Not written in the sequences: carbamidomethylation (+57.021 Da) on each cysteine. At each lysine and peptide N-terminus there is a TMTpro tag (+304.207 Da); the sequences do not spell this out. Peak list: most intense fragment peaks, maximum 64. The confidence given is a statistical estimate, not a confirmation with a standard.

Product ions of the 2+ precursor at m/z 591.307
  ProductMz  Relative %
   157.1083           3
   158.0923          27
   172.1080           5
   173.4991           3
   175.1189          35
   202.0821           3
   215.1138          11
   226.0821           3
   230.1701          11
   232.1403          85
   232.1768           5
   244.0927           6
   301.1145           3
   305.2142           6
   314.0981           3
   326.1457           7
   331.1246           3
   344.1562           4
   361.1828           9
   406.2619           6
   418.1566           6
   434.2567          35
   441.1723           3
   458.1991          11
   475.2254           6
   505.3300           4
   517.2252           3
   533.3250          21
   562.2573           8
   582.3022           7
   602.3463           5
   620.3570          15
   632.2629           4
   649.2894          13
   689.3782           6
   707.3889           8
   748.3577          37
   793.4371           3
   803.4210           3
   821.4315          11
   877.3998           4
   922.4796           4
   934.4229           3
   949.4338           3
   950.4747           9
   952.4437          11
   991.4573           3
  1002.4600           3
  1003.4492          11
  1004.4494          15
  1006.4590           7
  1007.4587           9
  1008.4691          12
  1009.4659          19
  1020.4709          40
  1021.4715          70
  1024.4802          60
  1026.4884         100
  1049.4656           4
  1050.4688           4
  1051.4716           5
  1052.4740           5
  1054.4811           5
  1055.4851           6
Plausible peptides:
1. EVSSNEGR, confident, 99%
Mods: only the fixed ones; Theoretical neutral mass: 1180.6009 Da; Bond coverage: 7 of 7; Organism: Rattus norvegicus
Peak assignments: 175.1189 = y1, 232.1403 = y2, 361.1828 = y3, 475.2254 = y4, 562.2573 = y5, 649.2894 = y6, 748.3577 = y7, 434.2567 = b1, 533.3250 = b2, 620.3570 = b3, 707.3889 = b4, 821.4315 = b5, 950.4747 = b6, 157.1083 = y1-H2O, 158.0923 = y1-NH3, 215.1138 = y2-NH3, 344.1562 = y3-NH3, 458.1991 = y4-NH3, 632.2629 = y6-NH3, 602.3463 = b3-H2O, 689.3782 = b4-H2O, 803.4210 = b5-H2O, 406.2619 = a1, 505.3300 = a2, 793.4371 = a5, 922.4796 = a6, 582.3022 = precursor-H2O++, 202.0821 = SN internal, 226.0821 = NE-H2O internal, 244.0927 = NE internal, 301.1145 = NEG internal, 331.1246 = SNE internal, 418.1566 = SSNE internal, 305.2142 = cleaved tag

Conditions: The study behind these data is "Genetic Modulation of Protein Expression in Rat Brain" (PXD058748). Origin (species): Rattus norvegicus. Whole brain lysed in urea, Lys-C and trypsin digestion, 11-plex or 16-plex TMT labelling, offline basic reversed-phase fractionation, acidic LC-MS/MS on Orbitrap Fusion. Experimental condition: material: whole brain. The digestion used trypsin. Mass spectrometer: Orbitrap Fusion. Fragmentation method: HCD.